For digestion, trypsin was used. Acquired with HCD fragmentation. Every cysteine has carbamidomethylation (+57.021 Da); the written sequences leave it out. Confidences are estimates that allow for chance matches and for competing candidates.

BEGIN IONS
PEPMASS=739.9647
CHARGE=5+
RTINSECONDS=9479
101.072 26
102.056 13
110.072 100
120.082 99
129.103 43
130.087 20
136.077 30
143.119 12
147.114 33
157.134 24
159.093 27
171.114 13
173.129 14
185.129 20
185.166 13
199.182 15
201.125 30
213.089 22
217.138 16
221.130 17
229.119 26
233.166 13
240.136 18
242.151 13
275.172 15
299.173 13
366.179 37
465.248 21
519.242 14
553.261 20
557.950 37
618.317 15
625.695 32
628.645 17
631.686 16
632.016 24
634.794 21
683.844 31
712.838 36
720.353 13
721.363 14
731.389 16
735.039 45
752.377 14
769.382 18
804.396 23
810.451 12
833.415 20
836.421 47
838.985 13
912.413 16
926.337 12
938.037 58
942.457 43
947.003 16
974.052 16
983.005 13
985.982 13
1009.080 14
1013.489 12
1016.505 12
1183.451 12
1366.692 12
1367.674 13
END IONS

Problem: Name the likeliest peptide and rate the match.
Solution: LDHVWTDTHYVGLQFPDPAHPNTLHWVDEAGK [99%]

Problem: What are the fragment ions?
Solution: 101.072 is Q immonium | 102.056 is E immonium | 110.072 is H immonium | 120.082 is F immonium | 129.103 is y1-H2O | 130.087 is y1-NH3 | 136.077 is Y immonium | 143.119 is internal GL-CO | 147.114 is y1 | 159.093 is W immonium | 171.114 is internal GL | 201.125 is a2 | 213.089 is internal PD | 229.119 is b2 | 242.151 is internal LQ | 275.172 is y3 | 299.173 is internal GLQ | 366.179 is b3 | 465.248 is b4 | 519.242 is y5 | 553.261 is b9(2+) | 557.950 is y15(3+) | 618.317 is y6 | 628.645 is y17(3+) | 634.794 is b10(2+) | 683.844 is y12(2+) | 712.838 is b12(2+) | 720.353 is y19(3+) | 752.377 is b6 | 769.382 is b13(2+) | 804.396 is y7 | 833.415 is b14(2+) | 836.421 is y15(2+) | 942.457 is y17(2+) | 1366.692 is y12

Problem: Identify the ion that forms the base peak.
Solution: Ion H immonium is the peak at m/z 110.072: the immonium ion of histidine.